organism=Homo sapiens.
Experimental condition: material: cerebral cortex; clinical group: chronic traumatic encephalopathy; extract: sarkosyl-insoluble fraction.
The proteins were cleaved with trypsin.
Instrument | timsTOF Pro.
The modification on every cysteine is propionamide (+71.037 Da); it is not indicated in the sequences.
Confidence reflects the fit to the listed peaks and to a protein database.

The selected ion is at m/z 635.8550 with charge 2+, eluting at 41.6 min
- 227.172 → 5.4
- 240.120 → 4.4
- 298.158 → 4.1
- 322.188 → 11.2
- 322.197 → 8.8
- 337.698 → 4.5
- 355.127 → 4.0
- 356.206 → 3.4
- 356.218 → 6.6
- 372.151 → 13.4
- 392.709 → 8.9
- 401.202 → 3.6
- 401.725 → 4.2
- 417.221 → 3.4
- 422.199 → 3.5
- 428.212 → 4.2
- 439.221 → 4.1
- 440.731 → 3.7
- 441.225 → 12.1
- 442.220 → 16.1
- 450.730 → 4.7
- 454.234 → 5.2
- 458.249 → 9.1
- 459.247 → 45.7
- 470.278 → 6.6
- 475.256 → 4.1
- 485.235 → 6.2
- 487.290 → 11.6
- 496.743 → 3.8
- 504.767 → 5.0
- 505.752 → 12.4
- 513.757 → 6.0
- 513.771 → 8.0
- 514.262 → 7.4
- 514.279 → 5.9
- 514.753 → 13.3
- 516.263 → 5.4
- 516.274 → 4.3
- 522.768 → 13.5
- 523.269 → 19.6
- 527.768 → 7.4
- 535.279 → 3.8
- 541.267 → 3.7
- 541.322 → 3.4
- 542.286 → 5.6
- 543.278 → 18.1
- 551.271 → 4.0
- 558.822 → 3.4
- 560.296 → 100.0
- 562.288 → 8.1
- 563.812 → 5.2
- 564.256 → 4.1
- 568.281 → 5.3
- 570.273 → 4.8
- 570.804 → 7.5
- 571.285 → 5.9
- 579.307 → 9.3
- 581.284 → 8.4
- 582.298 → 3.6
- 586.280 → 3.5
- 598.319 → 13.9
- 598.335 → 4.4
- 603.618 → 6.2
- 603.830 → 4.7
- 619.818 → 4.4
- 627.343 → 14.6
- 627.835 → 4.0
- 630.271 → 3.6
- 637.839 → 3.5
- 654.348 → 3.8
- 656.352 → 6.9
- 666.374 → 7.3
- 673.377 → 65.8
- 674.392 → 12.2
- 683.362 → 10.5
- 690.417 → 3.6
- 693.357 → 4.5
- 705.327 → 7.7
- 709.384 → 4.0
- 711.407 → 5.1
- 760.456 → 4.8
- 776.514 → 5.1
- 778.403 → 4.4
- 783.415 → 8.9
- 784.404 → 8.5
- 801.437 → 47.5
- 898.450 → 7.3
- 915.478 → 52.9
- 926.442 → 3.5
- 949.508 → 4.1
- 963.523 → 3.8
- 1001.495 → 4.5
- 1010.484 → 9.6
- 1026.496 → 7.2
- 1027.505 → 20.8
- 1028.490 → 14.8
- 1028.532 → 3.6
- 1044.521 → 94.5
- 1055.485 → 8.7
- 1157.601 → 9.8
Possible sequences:
- LLENQITHFR, probability 99%
Mods: none
Chemical formula: C57H91N17O16
Theoretical neutral mass: 1269.6830 Da
Bonds covered: 8 of 9
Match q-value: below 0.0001
From protein: Calcium-dependent secretion activator 1 (CADPS, Q9ULU8)
Species: Homo sapiens
Termini: one end was not made by the enzyme
Residues whose order the peaks leave open: F9-R10
Labelled peaks:
b2 227.172
y2 322.188
b3 356.218
ENQ internal 372.151
y6-NH3^2+ 392.709
y3-NH3 442.220
y7^2+ 458.249
y3 459.247
b8^2+ 475.256
LENQ internal 485.235
y8-H2O^2+ 513.757
y8-H2O^2+ iso1 514.262
y8^2+ 522.768
y4-H2O 542.286
y4 560.296
y9^2+ 579.307
b5-NH3 581.284
b5 598.319
prec-NH3^2+ 627.343
y5-NH3 656.352
y5 673.377
b6 711.407
y6-H2O 783.415
y6-NH3 784.404
y6 801.437
y7-NH3 898.450
y7 915.478
b8 949.508
y8-NH3 1027.505
y8 1044.521
y9 1157.601